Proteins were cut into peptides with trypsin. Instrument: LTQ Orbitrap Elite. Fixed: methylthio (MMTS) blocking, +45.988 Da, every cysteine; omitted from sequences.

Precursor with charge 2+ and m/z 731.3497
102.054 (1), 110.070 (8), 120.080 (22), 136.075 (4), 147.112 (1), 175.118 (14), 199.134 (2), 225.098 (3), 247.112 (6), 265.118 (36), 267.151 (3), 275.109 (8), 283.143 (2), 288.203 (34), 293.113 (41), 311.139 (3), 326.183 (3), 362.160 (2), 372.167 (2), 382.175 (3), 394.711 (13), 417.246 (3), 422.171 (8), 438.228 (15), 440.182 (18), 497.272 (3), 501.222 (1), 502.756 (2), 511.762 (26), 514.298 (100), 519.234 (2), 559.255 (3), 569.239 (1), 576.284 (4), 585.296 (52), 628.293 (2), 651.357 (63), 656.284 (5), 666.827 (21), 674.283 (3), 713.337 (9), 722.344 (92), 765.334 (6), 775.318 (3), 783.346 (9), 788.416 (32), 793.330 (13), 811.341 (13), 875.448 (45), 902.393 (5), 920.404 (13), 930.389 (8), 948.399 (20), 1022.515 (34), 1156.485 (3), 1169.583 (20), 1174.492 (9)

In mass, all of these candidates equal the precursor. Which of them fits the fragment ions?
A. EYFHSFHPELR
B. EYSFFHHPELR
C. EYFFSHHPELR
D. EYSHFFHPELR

C, sequence EYFFSHHPELR.

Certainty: 99%
Peak identities: 514.298 is y(4) | 722.344 is precursor-H2O^2+ | 651.357 is y(5) | 585.296 is y(9)^2+ | 875.448 is y(7) | 293.113 is b(2) | 265.118 is a(2) | 288.203 is y(2) | 1022.515 is y(8) | 788.416 is y(6) | 511.762 is y(8)^2+ | 120.080 is immonium F | 666.827 is y(10)^2+ | 948.399 is b(7) | 1169.583 is y(9) | 440.182 is b(3) | 438.228 is y(7)^2+ | 175.118 is y(1) | 920.404 is a(7) | 811.341 is b(6) | 394.711 is y(6)^2+ | 793.330 is b(6)-H2O | 783.346 is a(6) | 1174.492 is b(9) | 422.171 is b(3)-H2O | 110.070 is immonium H | 930.389 is b(7)-H2O | 136.075 is immonium Y | 417.246 is y(3) | 497.272 is y(4)-NH3 | 326.183 is y(5)^2+ | 674.283 is b(5) | 382.175 is int(FFS) | 1156.485 is b(9)-H2O | 225.098 is int(SH) | 311.139 is int(YF) | 362.160 is int(SHH) | 283.143 is int(YF-CO) | 519.234 is int(FFSH) | 372.167 is int(FSH) | 502.756 is y(8)-H2O^2+ | 569.239 is b(4)-H2O | 501.222 is int(HHPE) | 102.054 is a(1)